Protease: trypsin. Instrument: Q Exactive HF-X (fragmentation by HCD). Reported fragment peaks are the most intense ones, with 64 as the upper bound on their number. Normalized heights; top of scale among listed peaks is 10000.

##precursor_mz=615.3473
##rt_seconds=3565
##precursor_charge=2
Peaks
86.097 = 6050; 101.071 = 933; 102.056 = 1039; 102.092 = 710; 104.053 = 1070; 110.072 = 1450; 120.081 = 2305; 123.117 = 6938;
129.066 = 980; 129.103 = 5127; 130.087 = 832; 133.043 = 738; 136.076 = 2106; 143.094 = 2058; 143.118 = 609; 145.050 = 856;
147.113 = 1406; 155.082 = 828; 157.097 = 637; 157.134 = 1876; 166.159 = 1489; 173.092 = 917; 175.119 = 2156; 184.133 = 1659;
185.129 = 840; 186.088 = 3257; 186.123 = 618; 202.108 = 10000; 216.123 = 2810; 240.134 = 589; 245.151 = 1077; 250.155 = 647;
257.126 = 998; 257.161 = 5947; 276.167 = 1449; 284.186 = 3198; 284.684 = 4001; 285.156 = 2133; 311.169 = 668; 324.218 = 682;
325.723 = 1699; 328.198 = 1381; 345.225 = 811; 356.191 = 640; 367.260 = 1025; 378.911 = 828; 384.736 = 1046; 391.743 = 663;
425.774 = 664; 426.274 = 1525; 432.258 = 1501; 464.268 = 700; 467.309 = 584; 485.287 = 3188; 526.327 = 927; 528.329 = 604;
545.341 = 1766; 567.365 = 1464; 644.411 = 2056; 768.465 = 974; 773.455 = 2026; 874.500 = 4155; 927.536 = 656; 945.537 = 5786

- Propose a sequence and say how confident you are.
  AGGVATEVLSGIR
P(correct): 99%

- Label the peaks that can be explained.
  86.097 [immonium L/I]; 101.071 [a2]; 102.056 [immonium E]; 129.066 [b2]; 175.119 [y1]; 186.088 [b3]; 257.161 [a4]; 285.156 [b4]; 328.198 [y3-NH3]; 345.225 [y3]; 356.191 [b5]; 432.258 [y4]; 464.268 [y9-H2O^2+]; 545.341 [y5]; 644.411 [y6]; 773.455 [y7]; 874.500 [y8]; 927.536 [y9-H2O]; 945.537 [y9]

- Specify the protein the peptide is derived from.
  Uncharacterized protein (Esi_0109_0024, D7FHL4), residues 217 to 229 (not unique: other genes encoding it, 1).

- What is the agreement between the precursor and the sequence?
  We calculate m/z 615.3461, so the error is +2.0 ppm.

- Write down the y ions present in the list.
  y1, y3, y4, y5, y6, y7, y8 and y9.